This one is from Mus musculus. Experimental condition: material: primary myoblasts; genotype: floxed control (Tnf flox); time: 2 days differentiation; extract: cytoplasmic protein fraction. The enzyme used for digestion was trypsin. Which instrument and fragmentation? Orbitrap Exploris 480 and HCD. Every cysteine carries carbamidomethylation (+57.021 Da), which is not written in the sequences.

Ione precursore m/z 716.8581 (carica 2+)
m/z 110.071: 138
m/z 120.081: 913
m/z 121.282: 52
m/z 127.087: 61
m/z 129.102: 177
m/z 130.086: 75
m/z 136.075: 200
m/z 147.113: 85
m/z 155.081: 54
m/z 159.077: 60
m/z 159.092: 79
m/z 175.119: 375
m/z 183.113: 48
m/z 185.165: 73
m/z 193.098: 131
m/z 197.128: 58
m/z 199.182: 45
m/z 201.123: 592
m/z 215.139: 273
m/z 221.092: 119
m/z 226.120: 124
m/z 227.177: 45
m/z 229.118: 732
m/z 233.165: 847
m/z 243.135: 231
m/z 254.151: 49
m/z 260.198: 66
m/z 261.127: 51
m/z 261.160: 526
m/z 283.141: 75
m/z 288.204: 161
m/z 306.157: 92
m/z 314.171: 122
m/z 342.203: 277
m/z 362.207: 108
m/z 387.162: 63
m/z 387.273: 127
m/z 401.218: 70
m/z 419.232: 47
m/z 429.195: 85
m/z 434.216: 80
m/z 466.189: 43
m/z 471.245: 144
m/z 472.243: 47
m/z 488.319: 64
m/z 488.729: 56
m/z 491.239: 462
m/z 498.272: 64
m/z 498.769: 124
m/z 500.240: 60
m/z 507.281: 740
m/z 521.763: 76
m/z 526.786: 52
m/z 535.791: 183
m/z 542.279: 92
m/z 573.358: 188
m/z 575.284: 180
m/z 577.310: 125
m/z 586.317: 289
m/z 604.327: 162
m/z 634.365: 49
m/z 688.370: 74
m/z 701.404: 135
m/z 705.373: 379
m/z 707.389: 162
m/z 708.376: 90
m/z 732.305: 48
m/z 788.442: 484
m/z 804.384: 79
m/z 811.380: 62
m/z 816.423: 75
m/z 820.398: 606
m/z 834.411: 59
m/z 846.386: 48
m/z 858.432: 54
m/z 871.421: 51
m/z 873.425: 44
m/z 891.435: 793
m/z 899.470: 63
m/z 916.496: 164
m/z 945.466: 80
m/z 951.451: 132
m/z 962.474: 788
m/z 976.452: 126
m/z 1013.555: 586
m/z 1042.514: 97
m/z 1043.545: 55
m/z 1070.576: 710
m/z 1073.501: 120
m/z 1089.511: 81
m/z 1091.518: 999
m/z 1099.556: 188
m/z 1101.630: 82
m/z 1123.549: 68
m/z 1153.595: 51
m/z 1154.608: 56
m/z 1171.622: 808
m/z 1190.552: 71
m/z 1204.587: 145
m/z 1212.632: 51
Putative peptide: DLIEAADTIGQMR
Match confidence: 99%
Competing matches: none found
Modified residues: none
Formula: C59H101N17O22S
Calculated monoisotopic mass: 1431.7028 Da
Explained intensity: 36%
Bonds covered: 11 of 12
Order not shown by the fragments: D1-L2
Interpreted peaks:
m/z 175.12: y1
m/z 201.12: a2
m/z 229.12: b2
m/z 306.16: y2
m/z 314.17: IEA internal
m/z 342.20: b3
m/z 434.22: y3
m/z 471.25: b4
m/z 491.24: y4
m/z 542.28: b5
m/z 604.33: y5
m/z 705.37: y6
m/z 811.38: b8-18
m/z 820.40: y7
m/z 873.43: y8-18
m/z 891.44: y8
m/z 962.47: y9
m/z 1073.50: y10-18
m/z 1091.52: y10
m/z 1204.59: y11
Probable second peptide in the scan: FLTGPQSQWVLR/2 at m/z 716.40, with b2 261.16, y2 288.20, b3 362.21, y3 387.27, b4 419.23, y6 788.44, y7 916.50, y8 1013.56, y9 1070.58, y10 1171.62